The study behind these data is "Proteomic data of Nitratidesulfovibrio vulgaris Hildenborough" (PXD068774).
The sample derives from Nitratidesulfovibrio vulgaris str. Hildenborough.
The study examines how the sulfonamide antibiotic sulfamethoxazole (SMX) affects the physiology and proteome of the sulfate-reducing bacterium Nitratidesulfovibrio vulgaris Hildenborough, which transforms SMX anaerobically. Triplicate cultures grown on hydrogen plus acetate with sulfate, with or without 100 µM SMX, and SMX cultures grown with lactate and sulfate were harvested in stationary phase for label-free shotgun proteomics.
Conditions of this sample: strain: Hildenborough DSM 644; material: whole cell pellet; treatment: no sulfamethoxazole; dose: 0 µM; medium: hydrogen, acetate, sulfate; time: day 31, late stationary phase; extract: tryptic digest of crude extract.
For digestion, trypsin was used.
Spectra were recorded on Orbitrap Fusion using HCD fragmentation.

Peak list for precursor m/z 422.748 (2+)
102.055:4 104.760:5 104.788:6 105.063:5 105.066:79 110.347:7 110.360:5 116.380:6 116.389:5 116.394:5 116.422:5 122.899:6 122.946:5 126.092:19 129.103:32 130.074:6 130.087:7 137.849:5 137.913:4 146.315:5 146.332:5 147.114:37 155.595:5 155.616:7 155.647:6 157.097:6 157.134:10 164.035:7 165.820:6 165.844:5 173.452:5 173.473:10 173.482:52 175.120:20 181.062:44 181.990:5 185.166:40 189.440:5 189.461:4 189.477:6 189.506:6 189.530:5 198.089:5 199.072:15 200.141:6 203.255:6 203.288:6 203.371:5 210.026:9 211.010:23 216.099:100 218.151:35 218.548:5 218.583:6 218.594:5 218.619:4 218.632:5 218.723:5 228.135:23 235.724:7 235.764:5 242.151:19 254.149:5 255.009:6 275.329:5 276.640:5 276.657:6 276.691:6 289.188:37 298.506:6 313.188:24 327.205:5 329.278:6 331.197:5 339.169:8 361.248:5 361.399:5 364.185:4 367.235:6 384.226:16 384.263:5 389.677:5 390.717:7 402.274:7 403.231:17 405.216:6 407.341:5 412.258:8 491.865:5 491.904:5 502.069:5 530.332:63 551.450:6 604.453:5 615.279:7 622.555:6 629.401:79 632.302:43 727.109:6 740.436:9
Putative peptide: SQVGALAAK
Certainty: near certain
Next best: none in contention
Modified residues: none | Chemical formula: C36H65N11O12 | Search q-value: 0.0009
Peak annotations:
147.114	y1 +K
218.151	y2 +A
289.188	y3 +A
402.274	y4 +L
530.332	y6 +GA
629.401	y7 +V
216.099	b2 +SQ
129.103	y1-H2O
130.087	y1-NH3
200.141	y2-H2O
384.263	y4-H2O
740.436	y8-NH3
198.089	b2-H2O
199.072	b2-NH3
228.135	int VGA
242.151	int GAL
313.188	int GALA
327.205	int ALAA